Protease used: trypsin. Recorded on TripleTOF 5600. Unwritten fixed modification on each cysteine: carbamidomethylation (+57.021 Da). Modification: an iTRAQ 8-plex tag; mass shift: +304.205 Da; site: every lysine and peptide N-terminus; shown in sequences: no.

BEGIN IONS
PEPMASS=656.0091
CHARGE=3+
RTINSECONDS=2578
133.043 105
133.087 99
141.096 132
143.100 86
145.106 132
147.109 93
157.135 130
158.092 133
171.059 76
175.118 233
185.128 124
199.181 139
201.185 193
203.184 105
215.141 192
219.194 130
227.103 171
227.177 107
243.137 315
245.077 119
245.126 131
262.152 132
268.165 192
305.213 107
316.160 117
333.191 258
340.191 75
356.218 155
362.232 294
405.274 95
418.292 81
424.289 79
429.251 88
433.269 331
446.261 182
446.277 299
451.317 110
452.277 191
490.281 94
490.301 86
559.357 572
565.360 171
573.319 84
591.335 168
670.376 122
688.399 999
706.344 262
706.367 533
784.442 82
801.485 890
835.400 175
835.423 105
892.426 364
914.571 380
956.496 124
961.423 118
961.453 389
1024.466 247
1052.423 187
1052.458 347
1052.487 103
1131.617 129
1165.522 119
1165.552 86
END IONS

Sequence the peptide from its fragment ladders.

In neutral form, the 3+ precursor at m/z 656.0091 has a mass of 1965.005 Da.

The y series goes from the C-terminus, and its starting value is water plus a proton (19.018):
y1 175.118: +156.100 = R
y2 262.152: +87.034 = S
y3 333.191: +71.039 = A
y4 446.277: +113.086 = L/I
y5 559.357: +113.080 = L/I
y6 688.399: +129.042 = E
y7 801.485: +113.086 = L/I
y8 914.571: +113.086 = L/I
y10 1131.617: +217.046 = possibly C(+57.02) + G
Spacing between the final y ion and MH+: 834.40 = a stretch of undetermined residues

b ladder as read from the N-terminus, with a proton (1.007) as the base:
b1 362.232: +361.225 = G with the terminal +304.21
b2 433.269: +71.037 = A
b3 490.301: +57.032 = G
b4 591.335: +101.034 = T
b5 706.367: +115.032 = D
b6 835.400: +129.033 = E
b7 892.426: +57.026 = G
b8 1052.458: +160.032 = C(+57.02)
b9 1165.552: +113.094 = L/I

The match is the peptide GAGTDEGCLIEILASR. Its calculated mass is 1965.014 Da. The steps do not tell L from I, so the letters chosen there are not shown by the ladders.

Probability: 0.99
Assignments: 175.118 (y1); 262.152 (y2); 333.191 (y3); 446.277 (y4); 559.357 (y5); 688.399 (y6); 801.485 (y7); 914.571 (y8); 1131.617 (y10); 362.232 (b1); 433.269 (b2); 490.301 (b3); 591.335 (b4); 706.367 (b5); 835.400 (b6); 892.426 (b7); 1052.458 (b8); 1165.552 (b9); 158.092 (y1-17); 245.126 (y2-17); 316.160 (y3-17); 429.251 (y4-17); 670.376 (y6-18); 784.442 (y7-17); 573.319 (b4-18); 405.274 (a2); 1024.466 (a8); 157.135 (int LA-28); 185.128 (int LA); 199.181 (int LI-28); 227.177 (int LI); 245.077 (int DE); 356.218 (int LIE); 133.043 (imm(C(cam))); 305.213 (cleaved tag)